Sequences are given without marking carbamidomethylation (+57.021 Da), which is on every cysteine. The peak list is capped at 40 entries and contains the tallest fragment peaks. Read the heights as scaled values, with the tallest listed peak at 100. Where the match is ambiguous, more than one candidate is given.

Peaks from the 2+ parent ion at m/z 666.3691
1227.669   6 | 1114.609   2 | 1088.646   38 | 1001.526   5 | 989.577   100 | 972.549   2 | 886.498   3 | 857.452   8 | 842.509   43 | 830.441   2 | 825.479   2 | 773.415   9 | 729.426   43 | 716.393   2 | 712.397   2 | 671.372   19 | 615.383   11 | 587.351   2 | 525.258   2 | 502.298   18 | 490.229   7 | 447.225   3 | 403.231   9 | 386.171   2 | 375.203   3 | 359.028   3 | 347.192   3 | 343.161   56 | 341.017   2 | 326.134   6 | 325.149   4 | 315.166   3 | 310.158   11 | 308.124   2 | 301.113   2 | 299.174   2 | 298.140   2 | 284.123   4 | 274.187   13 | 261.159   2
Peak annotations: 261.159 (internal FL); 274.187 (y2+); 315.166 (a3+); 325.149 (b3-H2O+); 326.134 (b3-NH3+); 343.161 (b3+); 375.203 (internal FLN); 403.231 (y3+); 490.229 (b4+); 502.298 (y4+); 615.383 (y5+); 712.397 (y6-NH3+); 729.426 (y6+); 825.479 (y7-NH3+); 830.441 (b7+); 842.509 (y7+); 972.549 (y8-NH3+); 989.577 (y8+); 1088.646 (y9+)
Interpretation: NEVFLNIVEVR
Posterior probability: 99%
Close rivals: none found
Modified residues: none; Elemental formula: C60H98N16O18; Theoretical neutral mass: 1330.7245 Da; Precursor error: -0.6 ppm; Matched intensity: 79%; Bond coverage: 8 of 10; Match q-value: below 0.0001; From protein: Small ribosomal subunit protein uS3 (rpsC, Q1D769); Position in protein: 96-106; Taxon: Myxococcus xanthus; Order taken from the database: N1-E2, V10-R11
Probably co-isolated: AFLDIGEEGLIR, 2+, precursor 666.86. Ions: 447.225 (b4+); 587.351 (y5+); 716.393 (y6+); 773.415 (y7+); 886.498 (y8+); 1001.526 (y9+); 1114.609 (y10+)

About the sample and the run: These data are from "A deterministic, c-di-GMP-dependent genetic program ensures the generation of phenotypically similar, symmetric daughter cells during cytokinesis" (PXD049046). organism=Myxococcus xanthus. Recorded for this sample: material: cells; treatment: biotin 100 µM and cephalexin 35 µg/ml; time: 4 h; medium: 1% CTT liquid medium; extract: streptavidin enrichment of biotinylated proteins, on-bead tryptic digest. enzyme=trypsin. The instrument in this experiment was Orbitrap Exploris 480; ions were fragmented by HCD.